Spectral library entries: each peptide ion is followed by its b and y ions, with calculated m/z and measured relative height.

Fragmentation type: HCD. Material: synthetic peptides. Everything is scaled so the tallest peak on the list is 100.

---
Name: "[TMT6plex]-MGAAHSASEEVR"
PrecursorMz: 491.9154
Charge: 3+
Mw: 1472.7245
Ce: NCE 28
mz: [175.1190, 274.1874, 349.1863, 361.2107, 392.7023, 403.2299, 418.2321, 428.2209, 457.7200, 471.7369, 489.2693, 493.2385, 536.2582, 557.2678, 560.3064, 600.7795, 619.3046, 650.3137, 690.3417, 697.3653, 777.3737, 914.4326]
intensity: [11, 42, 65, 1, 47, 6, 2, 11, 18, 8, 23, 2, 8, 1, 100, 20, 28, 2, 32, 3, 62, 2]
ion: ["y1", "y2", "b5^2", "b1", "b6^2", "y3", "b2", "b7^2", "y8^2", "b8^2", "b3", "y9^2", "b9^2", "y11^2", "b4", "b10^2", "y5", "b11^2", "y6", "b5", "y7", "y8"]

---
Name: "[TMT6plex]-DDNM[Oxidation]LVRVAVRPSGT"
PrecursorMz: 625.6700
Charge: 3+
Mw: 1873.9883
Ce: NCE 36
mz: [120.0655, 345.1971, 361.1718, 460.2241, 574.2670, 577.8538, 687.3784, 721.3024, 786.4468]
intensity: [17, 33, 67, 100, 50, 17, 33, 17, 33]
ion: ["y1", "b1", "y4", "b2", "b3", "y11^2", "y7", "b4", "y8"]

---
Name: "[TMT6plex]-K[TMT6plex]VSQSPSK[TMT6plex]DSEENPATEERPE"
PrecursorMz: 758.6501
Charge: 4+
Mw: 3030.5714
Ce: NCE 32
mz: [245.1132, 294.2177, 343.7519, 387.2679, 401.2143, 451.2972, 464.7222, 494.8132, 510.6588, 530.2569, 549.0011, 578.0118, 621.0260, 659.2995, 664.0402, 681.9938, 702.0545, 734.4054, 760.3472, 791.7670, 831.3843, 834.7812, 877.7954, 928.4371, 931.0353, 988.6191, 995.5566, 1022.4871, 1042.4800, 1052.5781, 1066.0031, 1171.5226, 1173.5483, 1223.0825, 1387.5972]
intensity: [17, 13, 13, 12, 14, 20, 24, 34, 2, 38, 71, 8, 28, 7, 45, 3, 100, 15, 35, 7, 9, 18, 5, 35, 4, 3, 13, 12, 8, 26, 8, 7, 7, 4, 11]
ion: ["y2", "b1^2", "b2^2", "b3^2", "y3", "b4^2", "y8^2", "b5^2", "b8^3", "y4", "b9^3", "b10^3", "b11^3", "y5", "b12^3", "y16^3", "b13^3", "b14^3", "y6", "b16^3", "y7", "b17^3", "b18^3", "y8", "b11^2", "b5", "b12^2", "y16^2", "y9", "b13^2", "y17^2", "y10", "y19^2", "y20^2", "y12"]

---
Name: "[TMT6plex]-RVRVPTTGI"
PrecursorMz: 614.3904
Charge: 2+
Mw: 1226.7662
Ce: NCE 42
mz: [132.1019, 189.1234, 290.1711, 370.7583, 386.2713, 391.2187, 419.2846, 469.8085, 485.3397, 488.2715, 520.3323, 548.8431, 587.3399, 641.4409, 740.5093, 743.4410, 842.5094]
intensity: [60, 100, 55, 17, 81, 10, 14, 19, 25, 87, 18, 86, 15, 24, 6, 17, 66]
ion: ["y1", "y2", "y3", "b4^2", "b1", "y4", "b5^2", "b6^2", "b2", "y5", "b7^2", "b8^2", "y6", "b3", "b4", "y7", "y8"]

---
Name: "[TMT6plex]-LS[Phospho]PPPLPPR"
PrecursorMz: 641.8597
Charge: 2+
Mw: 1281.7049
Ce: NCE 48
mz: [175.1190, 272.1717, 343.2543, 369.2245, 510.2526, 579.3613, 676.4141, 773.4669]
intensity: [91, 19, 100, 78, 5, 21, 32, 63]
ion: ["y1", "y2", "b1", "y3", "b2", "y5", "y6", "y7"]

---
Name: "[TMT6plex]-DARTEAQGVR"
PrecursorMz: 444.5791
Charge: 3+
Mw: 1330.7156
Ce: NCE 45
mz: [175.1190, 274.1874, 286.6713, 331.2088, 337.1952, 345.1971, 401.7165, 416.2343, 437.2350, 459.2674, 494.2701, 501.2643, 529.7750, 530.3045, 659.3471, 760.3948]
intensity: [100, 5, 10, 21, 4, 58, 27, 20, 11, 13, 20, 16, 7, 39, 13, 21]
ion: ["y1", "y2", "b3^2", "y3", "b4^2", "b1", "b5^2", "b2", "b6^2", "y4", "y9^2", "b7^2", "b8^2", "y5", "y6", "y7"]

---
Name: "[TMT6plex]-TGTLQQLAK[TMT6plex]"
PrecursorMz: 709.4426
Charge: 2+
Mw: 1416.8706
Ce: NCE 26
mz: [331.2179, 376.2757, 388.2393, 447.3128, 489.2870, 560.3969, 602.3711, 688.4555, 730.4297, 816.5141, 858.4882, 929.5981, 971.5723, 1030.6458, 1042.6094, 1087.6672]
intensity: [54, 100, 18, 89, 54, 54, 60, 65, 61, 60, 64, 34, 64, 14, 54, 52]
ion: ["b1", "y1", "b2", "y2", "b3", "y3", "b4", "y4", "b5", "y5", "b6", "y6", "b7", "y7", "b8", "y8"]

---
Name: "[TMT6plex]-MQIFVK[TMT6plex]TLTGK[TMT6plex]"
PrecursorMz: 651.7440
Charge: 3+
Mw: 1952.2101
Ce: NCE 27
mz: [361.2107, 376.2757, 433.2972, 489.2693, 534.3448, 553.3709, 602.3533, 602.9051, 603.3777, 653.9015, 676.4393, 710.4435, 732.9813, 748.4766, 760.9674, 797.0106, 848.4902]
intensity: [25, 21, 22, 11, 70, 31, 17, 20, 71, 45, 57, 100, 17, 19, 30, 35, 11]
ion: ["b1", "y1", "y2", "b2", "y3", "y6^2", "b3", "y7^2", "b6^2", "b7^2", "y8^2", "b8^2", "y9^2", "y5", "b9^2", "y10^2", "b5"]

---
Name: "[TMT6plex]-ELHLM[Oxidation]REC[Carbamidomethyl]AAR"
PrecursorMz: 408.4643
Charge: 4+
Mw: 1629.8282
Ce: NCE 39
mz: [175.1190, 246.1561, 305.1815, 317.1932, 359.2128, 361.7236, 381.6874, 435.2413, 455.2051, 472.2969, 477.2238, 511.7471, 606.2664, 609.3558]
intensity: [26, 10, 17, 12, 100, 3, 9, 2, 3, 72, 10, 4, 9, 11]
ion: ["y1", "y2", "b3^2", "y3", "b1", "b4^2", "y6^2", "b5^2", "y7^2", "b2", "y4", "y8^2", "y5", "b3"]

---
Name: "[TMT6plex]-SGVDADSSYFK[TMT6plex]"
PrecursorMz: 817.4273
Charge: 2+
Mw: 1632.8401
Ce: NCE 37
mz: [317.2022, 374.2237, 376.2757, 473.2921, 523.3442, 588.3190, 659.3562, 686.4075, 773.4395, 774.3831, 860.4716, 948.4471, 975.4985, 1046.5356, 1111.5105, 1161.5625, 1258.5789, 1260.6310, 1317.6525]
intensity: [25, 29, 57, 24, 41, 100, 13, 21, 17, 73, 55, 23, 13, 34, 16, 15, 11, 3, 9]
ion: ["b1", "b2", "y1", "b3", "y2", "b4", "b5", "y3", "y4", "b6", "y5", "b8", "y6", "y7", "b9", "y8", "b10", "y9", "y10"]

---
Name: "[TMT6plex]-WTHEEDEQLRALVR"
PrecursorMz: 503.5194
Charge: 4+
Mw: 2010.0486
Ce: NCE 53
mz: [175.1190, 274.1874, 327.6817, 387.2714, 392.2030, 416.2495, 428.2798, 456.7243, 458.3085, 492.8011, 514.2377, 517.2972, 654.3561]
intensity: [100, 18, 14, 18, 11, 86, 7, 4, 32, 7, 7, 46, 7]
ion: ["y1", "y2", "b3^2", "y3", "b4^2", "b1", "y7^2", "b5^2", "y4", "y8^2", "b6^2", "b2", "b3"]